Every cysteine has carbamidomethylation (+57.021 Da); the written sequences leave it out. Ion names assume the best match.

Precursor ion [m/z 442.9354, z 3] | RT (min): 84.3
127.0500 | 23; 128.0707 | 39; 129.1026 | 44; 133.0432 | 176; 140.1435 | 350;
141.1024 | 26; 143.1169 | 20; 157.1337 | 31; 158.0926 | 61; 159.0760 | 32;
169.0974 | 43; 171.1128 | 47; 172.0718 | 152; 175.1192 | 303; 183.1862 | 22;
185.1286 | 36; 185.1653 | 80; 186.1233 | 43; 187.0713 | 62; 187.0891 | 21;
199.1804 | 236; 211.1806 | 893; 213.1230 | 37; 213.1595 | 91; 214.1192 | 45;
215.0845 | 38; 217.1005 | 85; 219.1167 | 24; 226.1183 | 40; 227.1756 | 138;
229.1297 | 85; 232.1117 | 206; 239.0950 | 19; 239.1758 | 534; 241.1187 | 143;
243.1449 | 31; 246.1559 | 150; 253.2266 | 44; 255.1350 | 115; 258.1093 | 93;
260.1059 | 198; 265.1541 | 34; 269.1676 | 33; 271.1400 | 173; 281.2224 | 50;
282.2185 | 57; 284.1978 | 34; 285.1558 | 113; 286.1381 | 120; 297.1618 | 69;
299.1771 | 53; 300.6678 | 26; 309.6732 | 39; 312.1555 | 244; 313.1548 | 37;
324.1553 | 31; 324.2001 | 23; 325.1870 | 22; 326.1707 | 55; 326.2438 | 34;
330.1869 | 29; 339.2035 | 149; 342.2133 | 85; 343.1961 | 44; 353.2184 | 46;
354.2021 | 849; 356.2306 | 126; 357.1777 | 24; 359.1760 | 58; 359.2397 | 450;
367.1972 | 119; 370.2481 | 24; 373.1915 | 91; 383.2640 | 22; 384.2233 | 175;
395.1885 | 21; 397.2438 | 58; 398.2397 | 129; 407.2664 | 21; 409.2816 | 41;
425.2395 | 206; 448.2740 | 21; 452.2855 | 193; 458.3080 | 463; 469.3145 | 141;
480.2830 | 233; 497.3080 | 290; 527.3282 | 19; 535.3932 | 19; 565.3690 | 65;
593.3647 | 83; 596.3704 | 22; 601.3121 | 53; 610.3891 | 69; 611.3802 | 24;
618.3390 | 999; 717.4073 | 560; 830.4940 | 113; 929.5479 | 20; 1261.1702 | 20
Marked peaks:
- y1+, 175.1192
- y2+, 246.1559
- y3+, 359.2397
- y4+, 458.3080
- y5+, 618.3390
- y5++, 309.6732
- y6+, 717.4073
- y7+, 830.4940
- b2+, 227.1756
- b3+, 284.1978
- b4+, 398.2397
- b5+, 497.3080
- b6+, 610.3891
- y1-NH3+, 158.0926
- y2-NH3+, 229.1297
- y3-NH3+, 342.2133
- y5-NH3+, 601.3121
- b5-NH3+, 480.2830
- b6-NH3+, 593.3647
- a2+, 199.1804
- a5+, 469.3145
- internal GNV, 271.1400
- internal LGN, 285.1558
- internal VCV, 359.1760
- internal LVC, 373.1915
- internal LGNV, 384.2233
- C(cam) immonium, 133.0432
First choice: LLGNVLVCVLAR
Confidence: 0.99
Mods: only the fixed ones
Chemical formula: C59H107N17O15S
Error: -0.7 ppm
Matched intensity: 45%
Backbone bonds with an ion: 10 of 11
Source protein: Hemoglobin subunit delta (HBD, P02042)
Residues: 106-117

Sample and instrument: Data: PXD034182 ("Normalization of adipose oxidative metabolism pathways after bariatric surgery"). Sampled organism(s): Homo sapiens. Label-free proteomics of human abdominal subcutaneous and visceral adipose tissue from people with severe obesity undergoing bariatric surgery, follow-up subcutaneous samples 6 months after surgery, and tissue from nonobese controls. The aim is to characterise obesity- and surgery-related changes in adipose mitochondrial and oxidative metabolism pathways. Cleavage enzyme: trypsin. Precursors were fragmented using HCD; instrument: Q Exactive HF.